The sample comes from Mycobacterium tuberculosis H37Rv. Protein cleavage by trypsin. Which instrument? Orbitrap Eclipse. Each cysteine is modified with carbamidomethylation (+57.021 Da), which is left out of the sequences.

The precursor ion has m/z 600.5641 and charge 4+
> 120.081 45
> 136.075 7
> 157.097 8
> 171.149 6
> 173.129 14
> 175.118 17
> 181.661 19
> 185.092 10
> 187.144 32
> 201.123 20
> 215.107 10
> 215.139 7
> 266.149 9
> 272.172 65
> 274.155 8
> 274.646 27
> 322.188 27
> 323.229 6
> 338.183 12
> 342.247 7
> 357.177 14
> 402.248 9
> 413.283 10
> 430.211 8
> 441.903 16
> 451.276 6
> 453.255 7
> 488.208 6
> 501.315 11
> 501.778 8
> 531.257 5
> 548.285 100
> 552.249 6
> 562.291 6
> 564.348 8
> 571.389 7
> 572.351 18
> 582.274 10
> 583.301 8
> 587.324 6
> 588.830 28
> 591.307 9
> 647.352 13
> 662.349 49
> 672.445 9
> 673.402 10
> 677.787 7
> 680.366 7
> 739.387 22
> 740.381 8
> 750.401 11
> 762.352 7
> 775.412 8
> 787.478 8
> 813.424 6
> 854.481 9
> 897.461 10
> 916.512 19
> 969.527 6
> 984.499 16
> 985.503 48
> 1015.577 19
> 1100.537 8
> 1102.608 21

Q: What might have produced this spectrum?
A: SLHLILSHFQM[Oxidation]PGFQVPEFR
Confidence in the match: 99%
Runners-up: none

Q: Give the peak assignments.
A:
120.081  F immonium
173.129  a2
175.118  y1
201.123  b2
274.646  y4++
322.188  y2
338.183  b3
430.211  internal-PGFQ
441.903  b11+++
531.257  y4-NH3
548.285  y4
564.348  b5
588.830  b10++
647.352  y5
662.349  b11++
739.387  b13++
775.412  y6

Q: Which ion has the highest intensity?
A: At m/z 548.285 the ion is y4, which denotes the last 4 residues (PEFR), charge 1+.

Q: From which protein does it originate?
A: Putative acyl-[acyl-carrier-protein] desaturase DesA1 (desA1, P9WNZ7), residues 222 to 241.

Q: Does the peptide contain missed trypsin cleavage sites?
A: No missed cleavages.